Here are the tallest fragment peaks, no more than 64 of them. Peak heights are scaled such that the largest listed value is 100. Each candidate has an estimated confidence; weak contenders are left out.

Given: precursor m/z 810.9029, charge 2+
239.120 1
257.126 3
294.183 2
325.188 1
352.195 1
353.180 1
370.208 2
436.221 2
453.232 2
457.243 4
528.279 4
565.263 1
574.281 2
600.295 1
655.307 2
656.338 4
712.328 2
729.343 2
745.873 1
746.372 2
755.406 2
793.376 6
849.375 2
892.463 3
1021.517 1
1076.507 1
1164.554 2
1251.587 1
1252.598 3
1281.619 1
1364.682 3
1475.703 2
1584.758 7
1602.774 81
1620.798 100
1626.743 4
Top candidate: QQITEEHVQAYFK (firm, 99%)
Mods: none
Molecular formula: C73H109N19O23
Calculated monoisotopic mass: 1619.7944 Da
Error: -1.9 ppm
Explained intensity: 56%
Organism: Akkermansia muciniphila
Neutral mass: 1619.791 Da
Peak assignments: 294.183 is y2 +FK | 457.243 is y3 +Y | 528.279 is y4 +A | 656.338 is y5 +Q | 755.406 is y6 +V | 892.463 is y7 +H | 1021.517 is y8 +E | 1251.587 is y10 +TE | 1364.682 is y11 +I | 257.126 is b2 +QQ | 370.208 is b3 +I | 600.295 is b5 +TE | 729.343 is b6 +E | 1164.554 is b10 | 1475.703 is y12-NH3 | 352.195 is b3-H2O | 353.180 is b3-NH3 | 849.375 is b7-NH3 | 1076.507 is b9-NH3 | 574.281 is b10-NH3++ | 655.307 is b11-H2O++ | 1620.798 is precursor

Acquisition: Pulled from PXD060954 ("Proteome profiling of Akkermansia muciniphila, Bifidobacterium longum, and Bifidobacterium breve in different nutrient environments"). Source species: Akkermansia muciniphila ATCC BAA-835. Sample conditions: strain: ATCC BAA-835; treatment: monoculture; medium: BHI base medium; material: cell pellet; time: 24 h. Protease used: trypsin. Run on timsTOF Pro.